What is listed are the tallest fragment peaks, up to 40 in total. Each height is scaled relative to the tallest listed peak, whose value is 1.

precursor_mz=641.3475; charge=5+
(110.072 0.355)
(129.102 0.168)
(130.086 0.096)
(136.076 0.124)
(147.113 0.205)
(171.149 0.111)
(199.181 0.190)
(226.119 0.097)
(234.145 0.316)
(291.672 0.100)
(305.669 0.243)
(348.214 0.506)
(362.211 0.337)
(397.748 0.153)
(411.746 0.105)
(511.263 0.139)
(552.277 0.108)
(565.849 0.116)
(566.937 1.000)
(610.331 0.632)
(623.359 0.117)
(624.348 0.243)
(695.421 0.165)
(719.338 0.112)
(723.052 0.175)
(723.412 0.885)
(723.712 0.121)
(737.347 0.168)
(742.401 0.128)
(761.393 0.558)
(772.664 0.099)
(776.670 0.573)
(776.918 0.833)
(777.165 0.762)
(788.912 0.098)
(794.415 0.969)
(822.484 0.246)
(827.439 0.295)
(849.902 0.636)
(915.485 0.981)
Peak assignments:
915.485  y17 2+
794.415  y22 3+
723.412  b6
610.331  b5
761.393  y21 3+
110.072  imm. H
362.211  b6 2+
234.145  y2
827.439  y23 3+
822.484  b7
305.669  b5 2+
624.348  int PREQI
147.113  y1
723.052  y20 3+
129.102  y1-H2O
695.421  a6
511.263  int PREQ
623.359  y11 2+
565.849  y10 2+
411.746  b7 2+
788.912  y14 2+
130.086  y1-NH3
Best candidate: VPREQIVVDLSHPGVSEDDQVSRLVTISK
ID confidence: probable, 90%
Modified residues: none; Explained intensity: 56%; Cleavages seen: 11 of 28; From protein: UDP-glucose 6-dehydrogenase (UGDH, O60701); Residues: 371-399; Residues the ladder does not order: V1-Q5, L10-H12, P13-V15, S16-D18, Q20-I27

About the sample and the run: Taxon: Homo sapiens. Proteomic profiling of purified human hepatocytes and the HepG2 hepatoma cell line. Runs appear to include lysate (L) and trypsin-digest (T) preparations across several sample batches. Conditions of this sample: method: Q Exactive, LC-MS/MS. The sample was digested using trypsin. The fragmentation method was HCD.